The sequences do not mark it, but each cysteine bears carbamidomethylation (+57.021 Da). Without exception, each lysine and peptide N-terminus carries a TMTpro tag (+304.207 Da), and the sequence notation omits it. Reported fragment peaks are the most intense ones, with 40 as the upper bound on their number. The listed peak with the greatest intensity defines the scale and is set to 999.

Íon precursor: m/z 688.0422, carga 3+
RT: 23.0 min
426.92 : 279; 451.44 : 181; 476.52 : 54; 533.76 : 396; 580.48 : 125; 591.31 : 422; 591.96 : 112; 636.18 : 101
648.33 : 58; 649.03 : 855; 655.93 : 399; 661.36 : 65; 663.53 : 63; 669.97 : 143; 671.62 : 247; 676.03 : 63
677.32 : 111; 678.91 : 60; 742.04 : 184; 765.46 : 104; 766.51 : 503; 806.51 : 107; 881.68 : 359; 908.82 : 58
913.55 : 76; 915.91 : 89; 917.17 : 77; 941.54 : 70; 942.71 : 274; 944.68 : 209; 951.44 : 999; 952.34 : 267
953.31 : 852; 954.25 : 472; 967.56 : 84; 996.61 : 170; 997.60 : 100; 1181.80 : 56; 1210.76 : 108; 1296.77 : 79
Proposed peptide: KDVDDDGEEK, 99%
Elemental formula: C69[13C]21H147N15[15N]6O32 | Theoretical neutral mass: 2061.1048 Da | Precursor mass error: +0.0 ppm | Matched intensity: 46% | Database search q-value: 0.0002 | Source protein: ATP-binding cassette sub-family F member 1 (ABCF1, Q8NE71) | Location: 86-95 | Species: Homo sapiens
Fragment matches:
* 451.44 = y1
* 580.48 = y2
* 766.51 = y4
* 881.68 = y5
* 996.61 = y6
* 1210.76 = y8
* 663.53 = y9 2+
* 426.92 = b2 2+
* 476.52 = b3 2+
* 533.76 = b4 2+
* 1181.80 = b5
* 591.31 = b5 2+
* 1296.77 = b6
* 649.03 = b6 2+
* 677.32 = b7 2+
* 742.04 = b8 2+
* 806.51 = b9 2+
* 997.60 = y6 isotope

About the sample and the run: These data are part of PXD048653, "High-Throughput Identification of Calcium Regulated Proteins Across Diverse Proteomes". In terms of species, the sample is from Homo sapiens. HEK293T lysate mixed with EGTA, CaCl2, MgCl2 or both, heated 42-62 °C, soluble fraction collected; reduced, alkylated, SP3 cleanup, LysC/trypsin digestion, TMTpro labelling, fractionation; Orbitrap Eclipse LC-MS/MS. Experimental condition: strain: HEK293T; material: cell lysate, soluble fraction after heating; treatment: thermal gradient 42-62 °C (PISA). Cleavage enzyme: trypsin. Run on Orbitrap Eclipse, fragmented with CID. The fragment scans are low resolution (about ±0.5 m/z).